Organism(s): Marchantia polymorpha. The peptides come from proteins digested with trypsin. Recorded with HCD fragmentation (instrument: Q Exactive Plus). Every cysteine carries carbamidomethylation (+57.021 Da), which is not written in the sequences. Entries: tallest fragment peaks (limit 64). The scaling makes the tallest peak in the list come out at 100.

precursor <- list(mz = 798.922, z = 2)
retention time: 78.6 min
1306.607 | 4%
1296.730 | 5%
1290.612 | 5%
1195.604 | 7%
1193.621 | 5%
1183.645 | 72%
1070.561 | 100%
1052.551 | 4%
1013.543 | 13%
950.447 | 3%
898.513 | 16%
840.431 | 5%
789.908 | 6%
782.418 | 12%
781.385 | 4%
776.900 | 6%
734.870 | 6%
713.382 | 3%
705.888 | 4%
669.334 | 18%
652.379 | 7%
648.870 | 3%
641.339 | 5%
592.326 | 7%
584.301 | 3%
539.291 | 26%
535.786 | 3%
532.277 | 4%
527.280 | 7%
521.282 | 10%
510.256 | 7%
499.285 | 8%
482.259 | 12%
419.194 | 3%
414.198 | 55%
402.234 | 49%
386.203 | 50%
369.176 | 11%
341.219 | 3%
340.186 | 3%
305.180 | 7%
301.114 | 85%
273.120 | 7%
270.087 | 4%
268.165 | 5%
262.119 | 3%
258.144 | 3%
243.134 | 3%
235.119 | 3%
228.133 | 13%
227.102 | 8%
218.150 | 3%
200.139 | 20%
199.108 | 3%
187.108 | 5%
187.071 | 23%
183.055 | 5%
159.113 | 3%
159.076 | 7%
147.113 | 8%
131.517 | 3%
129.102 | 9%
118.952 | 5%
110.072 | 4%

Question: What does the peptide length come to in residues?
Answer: Peptide length = 15 residues.

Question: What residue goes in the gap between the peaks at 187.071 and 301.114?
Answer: Observed difference: 114.043. Matching residue: asparagine (N). Residue mass: 114.043.

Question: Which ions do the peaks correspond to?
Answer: 110.07 = H immonium; 129.10 = y1-H2O; 147.11 = y1; 159.08 = a2; 187.07 = b2; 200.14 = y2-H2O; 218.15 = y2; 228.13 = internal-NI; 235.12 = internal-HP; 273.12 = a3; 301.11 = b3; 305.18 = y3; 341.22 = internal-NII; 386.20 = a4; 402.23 = y4; 414.20 = b4; 419.19 = internal-GDVF; 499.29 = a5; 510.26 = b5-NH3; 521.28 = y5-H2O; 527.28 = b5; 535.79 = y10++; 539.29 = y5; 584.30 = b6; 592.33 = y11++; 648.87 = y12++; 652.38 = y6; 705.89 = y13++; 782.42 = y7-NH3; 789.91 = precursor-H2O++; 898.51 = y8; 1013.54 = y9; 1052.55 = y10-H2O; 1070.56 = y10; 1183.65 = y11; 1195.60 = b11; 1296.73 = y12

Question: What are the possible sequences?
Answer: {"GENIIGDVFIHPSAK": 0.99}

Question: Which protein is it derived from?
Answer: Nucleotidyl transferase domain-containing protein (Mp_6g00070, A0AAF6BLX8), residues 291 to 305; the same sequence is also encoded elsewhere (other genes: 1).